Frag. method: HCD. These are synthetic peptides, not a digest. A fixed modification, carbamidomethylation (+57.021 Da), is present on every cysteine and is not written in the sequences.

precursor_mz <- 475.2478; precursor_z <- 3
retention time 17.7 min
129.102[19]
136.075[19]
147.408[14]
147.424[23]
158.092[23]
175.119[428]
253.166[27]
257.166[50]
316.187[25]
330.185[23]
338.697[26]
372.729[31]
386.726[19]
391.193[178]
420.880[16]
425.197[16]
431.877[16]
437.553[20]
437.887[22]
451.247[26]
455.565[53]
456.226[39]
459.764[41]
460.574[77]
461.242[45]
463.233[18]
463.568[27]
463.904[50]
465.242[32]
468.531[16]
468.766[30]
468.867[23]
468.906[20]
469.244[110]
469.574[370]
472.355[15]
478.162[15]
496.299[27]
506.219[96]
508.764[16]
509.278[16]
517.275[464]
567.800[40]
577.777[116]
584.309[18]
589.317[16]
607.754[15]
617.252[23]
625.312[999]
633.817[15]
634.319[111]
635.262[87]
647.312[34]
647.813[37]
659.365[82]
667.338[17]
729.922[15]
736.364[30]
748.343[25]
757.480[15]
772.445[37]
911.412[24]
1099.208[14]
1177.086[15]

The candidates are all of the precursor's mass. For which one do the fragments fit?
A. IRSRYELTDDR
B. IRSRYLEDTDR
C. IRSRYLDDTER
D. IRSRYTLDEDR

B, peptide IRSRYLEDTDR. b and y ions matched in the spectrum: 10 for A, 13 for B, 8 for C and 9 for D.

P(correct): 99%
Fragment matches:
136.075	immonium Y
158.092	y1-NH3
175.119	y1
253.166	b2-NH3
257.166	b4 2+
330.185	b5-NH3 2+
338.697	b5 2+
386.726	b6-NH3 2+
391.193	y3
437.553	y10 3+
437.887	y10 3+ M+1
451.247	b7-NH3 2+
459.764	b7 2+
469.244	p-H2O 3+
469.574	p-NH3 3+
496.299	b4-NH3
506.219	y4
508.764	b8-NH3 2+
517.275	b8 2+
567.800	b9 2+
577.777	y9 2+
617.252	y5-H2O
625.312	b10 2+
635.262	y5
647.312	y10-NH3 2+
647.813	y10-NH3 2+ M+1
659.365	b5-NH3
748.343	y6
772.445	b6-NH3
911.412	y7